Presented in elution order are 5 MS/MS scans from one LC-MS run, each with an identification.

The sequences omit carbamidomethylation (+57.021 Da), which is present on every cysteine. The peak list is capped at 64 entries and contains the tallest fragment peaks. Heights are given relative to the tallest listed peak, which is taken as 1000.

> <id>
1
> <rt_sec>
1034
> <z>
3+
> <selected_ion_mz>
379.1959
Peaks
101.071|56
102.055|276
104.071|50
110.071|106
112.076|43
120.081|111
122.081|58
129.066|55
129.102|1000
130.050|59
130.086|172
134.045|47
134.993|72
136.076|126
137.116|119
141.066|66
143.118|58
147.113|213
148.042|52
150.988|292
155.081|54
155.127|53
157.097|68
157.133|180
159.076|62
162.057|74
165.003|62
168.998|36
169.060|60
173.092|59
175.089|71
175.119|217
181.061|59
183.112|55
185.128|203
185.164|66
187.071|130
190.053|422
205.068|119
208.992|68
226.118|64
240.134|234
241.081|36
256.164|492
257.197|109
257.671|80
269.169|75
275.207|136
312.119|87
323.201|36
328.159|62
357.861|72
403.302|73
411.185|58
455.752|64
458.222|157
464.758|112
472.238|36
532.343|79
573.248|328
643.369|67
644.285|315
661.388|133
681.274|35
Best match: [Acetyl]-M[Oxidation]EGVEEKKK (prob. 0.99)
PTMs: acetylation on the N-terminus and oxidation on M1; Bonds covered: 6 of 8; From protein: Large ribosomal subunit protein uL30 (RPL7, P18124); Species: Homo sapiens; Order not shown by the fragments: E2-V4
Identified fragments:
147.113 → y1
275.207 → y2
403.302 → y3
532.343 → y4
661.388 → y5
190.053 → b1
129.102 → y1-H2O
130.086 → y1-NH3
257.197 → y2-H2O
257.671 → y4-H2O++
464.758 → y8-H2O++
312.119 → b3-CH4SO
411.185 → b4-CH4SO
162.057 → a1
357.861 → prec-CH4SO+++
102.055 → immonium E

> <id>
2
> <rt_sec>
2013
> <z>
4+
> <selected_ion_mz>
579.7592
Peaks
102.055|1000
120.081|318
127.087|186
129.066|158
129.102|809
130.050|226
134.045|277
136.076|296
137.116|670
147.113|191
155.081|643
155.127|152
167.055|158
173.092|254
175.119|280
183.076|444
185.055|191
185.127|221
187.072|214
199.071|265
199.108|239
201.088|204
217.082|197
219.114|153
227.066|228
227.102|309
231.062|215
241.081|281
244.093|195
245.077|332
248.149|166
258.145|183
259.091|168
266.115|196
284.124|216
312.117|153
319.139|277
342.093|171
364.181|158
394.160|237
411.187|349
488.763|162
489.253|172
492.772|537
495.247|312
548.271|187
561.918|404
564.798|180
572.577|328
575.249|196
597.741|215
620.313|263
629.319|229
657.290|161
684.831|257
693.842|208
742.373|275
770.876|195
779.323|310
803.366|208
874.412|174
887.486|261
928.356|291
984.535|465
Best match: EAEDDDTGPEEGSPPKEEKEK (prob. 0.90)
PTMs: none; Bonds covered: 9 of 20; From protein: Trans-Golgi network integral membrane protein 2 (TGOLN2, O43493); Species: Homo sapiens; Order not shown by the fragments: E1-A2, E3-T7, G12-S13, P15-E20
Identified fragments:
147.113 → y1
887.486 → y7
984.535 → y8
492.772 → y8++
564.798 → y10++
629.319 → y11++
693.842 → y12++
742.373 → y13++
495.247 → y13+++
770.876 → y14++
201.088 → b2
129.102 → y1-H2O
258.145 → y2-H2O
620.313 → y11-H2O++
684.831 → y12-H2O++
183.076 → b2-H2O
312.117 → b3-H2O
102.055 → a1
173.092 → a2
575.249 → prec-H2O++++
266.115 → GPE-H2O internal
284.124 → GPE internal

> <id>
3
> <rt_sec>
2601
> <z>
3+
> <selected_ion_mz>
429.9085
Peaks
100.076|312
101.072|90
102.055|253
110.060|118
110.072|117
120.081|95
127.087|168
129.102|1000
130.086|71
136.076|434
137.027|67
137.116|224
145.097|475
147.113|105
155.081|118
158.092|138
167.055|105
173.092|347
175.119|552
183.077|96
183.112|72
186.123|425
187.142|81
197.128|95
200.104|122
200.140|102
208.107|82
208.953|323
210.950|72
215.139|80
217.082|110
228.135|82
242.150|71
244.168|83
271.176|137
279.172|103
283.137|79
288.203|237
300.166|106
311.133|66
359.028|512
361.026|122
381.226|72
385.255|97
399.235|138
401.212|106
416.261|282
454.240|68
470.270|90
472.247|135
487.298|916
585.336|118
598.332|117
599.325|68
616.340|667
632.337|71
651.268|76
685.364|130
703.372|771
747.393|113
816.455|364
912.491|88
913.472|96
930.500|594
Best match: ATGKNLSEAQLR (prob. 0.99)
PTMs: none; Bonds covered: 9 of 11; From protein: Calmodulin-like protein 5 (CALML5, Q9NZT1); Species: Homo sapiens; Order not shown by the fragments: A1-T2, G3-K4
Identified fragments:
175.119 → y1
288.203 → y2
416.261 → y3
487.298 → y4
616.340 → y5
703.372 → y6
816.455 → y7
930.500 → y8
173.092 → b2
472.247 → b5
585.336 → b6
401.212 → b8++
158.092 → y1-NH3
271.176 → y2-NH3
399.235 → y3-NH3
470.270 → y4-NH3
598.332 → y5-H2O
685.364 → y6-H2O
912.491 → y8-H2O
913.472 → y8-NH3
155.081 → b2-H2O
454.240 → b5-H2O
145.097 → a2
186.123 → GK internal
200.104 → AQ internal
200.140 → NL-CO internal
217.082 → SE internal
228.135 → NL internal
242.150 → QL internal
300.166 → GKN internal
101.072 → immonium Q
102.055 → immonium E

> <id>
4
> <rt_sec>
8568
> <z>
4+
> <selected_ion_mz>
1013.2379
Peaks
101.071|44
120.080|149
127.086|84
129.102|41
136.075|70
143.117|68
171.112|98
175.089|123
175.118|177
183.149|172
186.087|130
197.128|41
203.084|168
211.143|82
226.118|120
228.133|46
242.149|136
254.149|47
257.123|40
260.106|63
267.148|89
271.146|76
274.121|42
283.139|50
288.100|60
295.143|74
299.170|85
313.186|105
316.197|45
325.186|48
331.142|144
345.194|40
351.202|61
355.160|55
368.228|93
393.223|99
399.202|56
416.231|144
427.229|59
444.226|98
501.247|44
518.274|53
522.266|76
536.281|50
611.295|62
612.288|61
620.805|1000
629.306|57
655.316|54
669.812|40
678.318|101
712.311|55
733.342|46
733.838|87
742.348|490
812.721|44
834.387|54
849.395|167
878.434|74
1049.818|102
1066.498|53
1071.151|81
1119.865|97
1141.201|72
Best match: AMAGLGQPLPQEELDAM[Oxidation]IREADVDQDGRVNYEEFAR (prob. 0.90)
PTMs: oxidation on M17; Bonds covered: 14 of 35; From protein: Calmodulin-like protein 5 (CALML5, Q9NZT1); Species: Homo sapiens; Order not shown by the fragments: A1-M2, P8-L9, P10-D22, V23-D24, G27-E32, F34-A35
Identified fragments:
175.118 → y1
393.223 → y3
522.266 → y4
620.805 → y10++
678.318 → y11++
742.348 → y12++
849.395 → y14++
1071.151 → y27+++
1141.201 → y29+++
203.084 → b2
274.121 → b3
331.142 → b4
444.226 → b5
501.247 → b6
629.306 → b7
669.812 → y11-NH3++
733.342 → y12-H2O++
733.838 → y12-NH3++
611.295 → b7-H2O
175.089 → a2
416.231 → a5
143.117 → GL-CO internal
171.112 → GL internal
183.149 → PL-CO internal
186.087 → GQ internal
211.143 → PL internal
226.118 → QP internal
228.133 → GLG internal
242.149 → AGL internal
260.106 → MAG internal
283.139 → GQP internal
299.170 → LGQ internal
355.160 → PQE internal
712.311 → PQEELD internal
101.071 → immonium Q
120.080 → immonium F
136.075 → immonium Y

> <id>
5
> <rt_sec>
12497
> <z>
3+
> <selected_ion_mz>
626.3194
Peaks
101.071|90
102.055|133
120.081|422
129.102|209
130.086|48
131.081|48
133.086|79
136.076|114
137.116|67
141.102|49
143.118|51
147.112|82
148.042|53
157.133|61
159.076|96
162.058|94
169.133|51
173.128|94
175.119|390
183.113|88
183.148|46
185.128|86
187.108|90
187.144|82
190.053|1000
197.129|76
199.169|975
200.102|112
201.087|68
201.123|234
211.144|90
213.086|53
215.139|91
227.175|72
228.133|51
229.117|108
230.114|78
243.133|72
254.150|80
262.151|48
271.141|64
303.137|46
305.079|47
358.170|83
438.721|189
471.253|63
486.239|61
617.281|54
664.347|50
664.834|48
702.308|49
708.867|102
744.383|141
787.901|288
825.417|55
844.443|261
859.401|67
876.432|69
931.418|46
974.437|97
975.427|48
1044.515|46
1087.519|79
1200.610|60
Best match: [Acetyl]-M[Oxidation]ISAAQLLDELMGRDR (prob. 0.90)
PTMs: acetylation on the N-terminus and oxidation on M1; Bonds covered: 6 of 15; From protein: Luc7-like protein 3 (LUC7L3, O95232); Species: Homo sapiens; Order not shown by the fragments: A5-D9, E10-D15
Identified fragments:
175.119 → y1
876.432 → y7
438.721 → y7++
708.867 → y12++
744.383 → y13++
787.901 → y14++
844.443 → y15++
190.053 → b1
303.137 → b2
486.239 → y4-NH3
243.133 → y4-H2O++
617.281 → y5-NH3
859.401 → y7-NH3
974.437 → y8-NH3
1087.519 → y9-NH3
1200.610 → y10-NH3
664.347 → y11-H2O++
664.834 → y11-NH3++
162.058 → a1
230.114 → SAA internal
271.141 → AAQ internal
358.170 → SAAQ internal
101.071 → immonium Q
102.055 → immonium E

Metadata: Source organism: Homo sapiens. Sample details: material: breast tumour tissue (FFPE) spiked with super-SILAC mix. The protease used was trypsin. Fragmentation: HCD.